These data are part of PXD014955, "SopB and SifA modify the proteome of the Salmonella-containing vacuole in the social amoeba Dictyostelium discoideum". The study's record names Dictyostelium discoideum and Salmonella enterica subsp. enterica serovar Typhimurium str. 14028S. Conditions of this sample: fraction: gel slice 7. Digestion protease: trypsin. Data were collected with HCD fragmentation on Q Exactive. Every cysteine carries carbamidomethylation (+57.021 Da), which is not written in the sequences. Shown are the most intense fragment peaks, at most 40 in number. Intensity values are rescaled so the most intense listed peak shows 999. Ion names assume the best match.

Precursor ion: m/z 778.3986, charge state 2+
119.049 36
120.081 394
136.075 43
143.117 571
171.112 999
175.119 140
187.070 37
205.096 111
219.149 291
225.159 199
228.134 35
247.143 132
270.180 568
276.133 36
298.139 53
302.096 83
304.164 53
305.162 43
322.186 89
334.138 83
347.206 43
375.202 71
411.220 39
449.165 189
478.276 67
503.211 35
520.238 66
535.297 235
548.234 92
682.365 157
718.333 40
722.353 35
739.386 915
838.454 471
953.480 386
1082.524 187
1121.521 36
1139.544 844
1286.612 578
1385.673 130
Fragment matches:
175.119	y1 +R
322.186	y2 +F
478.276	y4 +GV
535.297	y5 +G
682.365	y6 +F
739.386	y7 +G
838.454	y8 +V
953.480	y9 +D
1082.524	y10 +E
1139.544	y11 +G
1286.612	y12 +F
1385.673	y13 +V
171.112	b2 +AV
270.180	b3 +V
718.333	b7
305.162	y2-17
722.353	y7-17
411.220	y8-17(2+)
143.117	a2
187.070	internal GE
205.096	internal FG
219.149	internal VF-28
247.143	internal VF
302.096	internal GED
304.164	internal VFG
334.138	internal FGE
449.165	internal FGED
120.081	immonium F
Best match: AVVFGEDVGFGGVFR
Conf.: 99%
Modifications: none; Molecular formula: C73H106N18O20; Theoretical neutral mass: 1554.7831 Da; Share of listed intensity explained: 91%; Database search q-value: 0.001; Neutral mass: 1554.783 Da